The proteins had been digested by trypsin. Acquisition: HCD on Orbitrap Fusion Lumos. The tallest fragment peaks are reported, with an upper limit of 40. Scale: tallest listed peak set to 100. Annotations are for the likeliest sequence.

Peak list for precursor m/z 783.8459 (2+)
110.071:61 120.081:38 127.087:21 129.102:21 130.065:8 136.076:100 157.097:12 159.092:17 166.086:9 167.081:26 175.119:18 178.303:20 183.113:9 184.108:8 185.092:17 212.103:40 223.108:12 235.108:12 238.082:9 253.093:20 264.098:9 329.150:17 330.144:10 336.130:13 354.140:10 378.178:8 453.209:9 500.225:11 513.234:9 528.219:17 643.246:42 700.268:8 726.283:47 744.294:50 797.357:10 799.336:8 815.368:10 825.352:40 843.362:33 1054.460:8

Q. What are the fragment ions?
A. 166.086: y_1, 329.150: y_2, 513.234: y_4, 528.219: b_4, 643.246: b_5, 744.294: b_6, 843.362: b_7, 1054.460: b_9, 726.283: b_6-H2O, 825.352: b_7-H2O, 235.108: a_2, 500.225: a_4, 815.368: a_7, 157.097: internal-PS-CO, 167.081: internal-PS-H2O, 184.108: internal-PN-CO, 185.092: internal-PS, 212.103: internal-PN, 253.093: internal-HD, 336.130: internal-HDT-H2O, 354.140: internal-HDT, 453.209: internal-HDTV, 110.071: imm. H, 120.081: imm. F, 136.076: imm. Y

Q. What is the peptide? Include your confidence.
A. DFQHDTVPNPSYF
Est. probability: 0.99